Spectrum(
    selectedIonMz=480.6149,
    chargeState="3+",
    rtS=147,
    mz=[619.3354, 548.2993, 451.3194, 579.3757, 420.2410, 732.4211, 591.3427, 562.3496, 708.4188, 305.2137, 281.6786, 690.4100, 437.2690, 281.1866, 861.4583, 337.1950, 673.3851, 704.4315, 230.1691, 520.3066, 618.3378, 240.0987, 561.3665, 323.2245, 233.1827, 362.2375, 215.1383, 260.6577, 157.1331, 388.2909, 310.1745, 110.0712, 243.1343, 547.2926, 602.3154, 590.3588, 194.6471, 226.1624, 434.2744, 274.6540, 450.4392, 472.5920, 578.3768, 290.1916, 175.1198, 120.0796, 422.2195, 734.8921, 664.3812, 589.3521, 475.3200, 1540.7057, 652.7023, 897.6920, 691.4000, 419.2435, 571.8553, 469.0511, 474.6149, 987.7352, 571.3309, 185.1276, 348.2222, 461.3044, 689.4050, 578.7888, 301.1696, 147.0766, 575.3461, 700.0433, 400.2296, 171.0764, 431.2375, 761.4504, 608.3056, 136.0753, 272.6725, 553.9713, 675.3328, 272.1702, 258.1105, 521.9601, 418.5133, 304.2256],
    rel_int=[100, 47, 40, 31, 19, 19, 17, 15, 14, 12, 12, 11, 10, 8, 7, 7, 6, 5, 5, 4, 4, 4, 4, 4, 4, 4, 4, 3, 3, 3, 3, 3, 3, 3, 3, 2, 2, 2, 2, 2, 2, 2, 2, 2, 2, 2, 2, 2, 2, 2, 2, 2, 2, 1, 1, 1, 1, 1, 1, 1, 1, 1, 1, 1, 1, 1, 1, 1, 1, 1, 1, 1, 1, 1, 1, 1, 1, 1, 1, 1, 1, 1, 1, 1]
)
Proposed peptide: [+304.2071]-DQALEQK[+304.2071]
Reliability: 95%
Modifications: a TMTpro tag on the N-terminus and a TMTpro tag on K7 | Matched intensity: 73% | Backbone bonds with an ion: 6 of 6 | Source protein: Microtubule-associated protein 1A (MAP1A, P78559) | Protein positions: 1548-1554 | Neutral mass: 1438.823 Da
Matched peaks: y1 451.3194; y1++ 226.1624; y2 579.3757; y2++ 290.1916; y3 708.4188; b1 420.2410; b2 548.2993; b3 619.3354; b4 732.4211; b5 861.4583; y2-H2O 561.3665; y2-NH3 562.3496; y2-NH3++ 281.6786; y3-H2O 690.4100; y3-NH3 691.4000; b3-NH3 602.3154; a2 520.3066; a3 591.3427; p-H2O+++ 474.6149; internal AL-CO 157.1331; internal AL 185.1276; internal LE-CO 215.1383; internal LE 243.1343; cleaved tag 305.2137

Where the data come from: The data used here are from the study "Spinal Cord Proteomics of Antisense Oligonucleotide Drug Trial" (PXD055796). The sample comes from Homo sapiens. Sample conditions: run type: fraction series; material: spinal cord tissue; extract: high-pH reversed-phase peptide fraction; fraction: 56. Proteolysis: trypsin. Mass spectrometer: Orbitrap Astral. Fragmentation method: HCD.